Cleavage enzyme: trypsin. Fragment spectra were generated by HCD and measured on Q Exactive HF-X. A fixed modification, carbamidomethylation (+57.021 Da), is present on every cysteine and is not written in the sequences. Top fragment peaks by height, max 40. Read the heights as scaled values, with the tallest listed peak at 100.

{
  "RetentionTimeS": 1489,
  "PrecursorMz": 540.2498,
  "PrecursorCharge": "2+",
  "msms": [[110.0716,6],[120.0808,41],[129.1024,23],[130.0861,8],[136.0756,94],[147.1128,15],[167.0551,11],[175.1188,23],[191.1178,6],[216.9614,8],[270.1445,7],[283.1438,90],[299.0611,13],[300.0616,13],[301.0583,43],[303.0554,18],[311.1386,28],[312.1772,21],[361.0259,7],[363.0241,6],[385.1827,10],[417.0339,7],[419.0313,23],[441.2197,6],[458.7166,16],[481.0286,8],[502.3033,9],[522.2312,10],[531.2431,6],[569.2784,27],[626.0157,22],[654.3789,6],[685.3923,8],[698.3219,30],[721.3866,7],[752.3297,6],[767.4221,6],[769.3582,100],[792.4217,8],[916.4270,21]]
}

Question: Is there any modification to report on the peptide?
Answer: No modifications to list.

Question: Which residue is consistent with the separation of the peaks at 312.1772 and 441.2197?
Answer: The gap is 129.0425, which matches glutamate (E), residue mass 129.0426.

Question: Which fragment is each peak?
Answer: 175.1188 y1 +R, 312.1772 y2 +H, 441.2197 y3 +E, 569.2784 y4 +Q, 698.3219 y5 +E, 769.3582 y6 +A, 385.1827 y6^2+, 916.4270 y7 +F, 458.7166 y7^2+, 311.1386 b2 +YF, 752.3297 y6-NH3, 283.1438 a2, 531.2431 precursor-H2O^2+, 110.0716 H immonium, 120.0808 F immonium, 136.0756 Y immonium

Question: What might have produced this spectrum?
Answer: YFAEQEHR (confidence 99%)

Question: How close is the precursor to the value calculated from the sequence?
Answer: Calculation gives m/z 540.2489, hence an error of +1.7 ppm.

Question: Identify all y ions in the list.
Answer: y1, y2, y3, y4, y5, y6 and y7.

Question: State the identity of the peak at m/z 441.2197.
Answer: The signal at m/z 441.2197 corresponds to y3, namely the last 3 residues (EHR), charge 1+.

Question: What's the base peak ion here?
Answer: That's y6 at m/z 769.3582, in other words the last 6 residues (AEQEHR), charge 1+.